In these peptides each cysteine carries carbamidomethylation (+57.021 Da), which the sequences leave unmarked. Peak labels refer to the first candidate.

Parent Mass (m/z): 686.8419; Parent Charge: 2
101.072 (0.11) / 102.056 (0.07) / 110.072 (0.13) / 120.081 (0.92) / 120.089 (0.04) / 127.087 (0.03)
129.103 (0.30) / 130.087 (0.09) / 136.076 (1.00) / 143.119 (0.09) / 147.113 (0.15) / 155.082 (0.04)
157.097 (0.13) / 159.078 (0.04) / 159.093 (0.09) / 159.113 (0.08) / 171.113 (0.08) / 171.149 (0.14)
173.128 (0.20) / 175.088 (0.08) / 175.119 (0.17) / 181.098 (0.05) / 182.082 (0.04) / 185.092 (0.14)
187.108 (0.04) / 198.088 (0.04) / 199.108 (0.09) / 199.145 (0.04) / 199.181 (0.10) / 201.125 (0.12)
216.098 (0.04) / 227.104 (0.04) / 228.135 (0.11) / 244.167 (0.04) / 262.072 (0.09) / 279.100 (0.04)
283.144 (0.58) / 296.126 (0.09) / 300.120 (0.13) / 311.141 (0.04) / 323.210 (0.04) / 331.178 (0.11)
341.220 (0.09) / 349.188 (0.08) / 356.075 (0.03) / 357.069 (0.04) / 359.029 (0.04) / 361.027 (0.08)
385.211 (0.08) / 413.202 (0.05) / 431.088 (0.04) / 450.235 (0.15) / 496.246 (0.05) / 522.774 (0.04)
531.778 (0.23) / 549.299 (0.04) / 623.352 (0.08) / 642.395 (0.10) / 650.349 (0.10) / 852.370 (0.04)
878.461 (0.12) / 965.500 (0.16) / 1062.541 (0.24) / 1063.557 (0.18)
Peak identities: 120.08: immonium F, 129.10: y1-H2O, 130.09: y1-NH3, 136.08: immonium Y, 147.11: y1, 157.10: internal-PS-CO, 159.09: immonium W, 173.13: internal-TV-CO, 185.09: internal-PS, 201.13: internal-TV, 283.14: a2, 300.12: internal-PSD, 311.14: b2, 331.18: y2-H2O, 349.19: y2, 413.20: internal-PSDI, 450.24: y3, 522.77: y9-H2O^2, 531.78: y9^2, 549.30: y4, 650.35: y5, 878.46: y7, 965.50: y8, 1062.54: y9
Suggested sequence: FYPSDITVTW[Oxidation]K (probable)
Mods: oxidation on W10 | Calculated mass: 1371.6711 Da | Share of listed intensity explained: 65% | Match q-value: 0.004

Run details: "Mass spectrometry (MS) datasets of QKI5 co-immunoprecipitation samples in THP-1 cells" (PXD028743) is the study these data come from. This one is from Homo sapiens. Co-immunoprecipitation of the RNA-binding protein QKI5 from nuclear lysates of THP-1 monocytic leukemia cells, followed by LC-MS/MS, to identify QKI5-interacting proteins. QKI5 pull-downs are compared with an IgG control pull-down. The sample: strain: THP-1; material: nuclear lysate; treatment: anti-QKI5 immunoprecipitation. The protease used was trypsin. Which instrument and fragmentation? Q Exactive and HCD.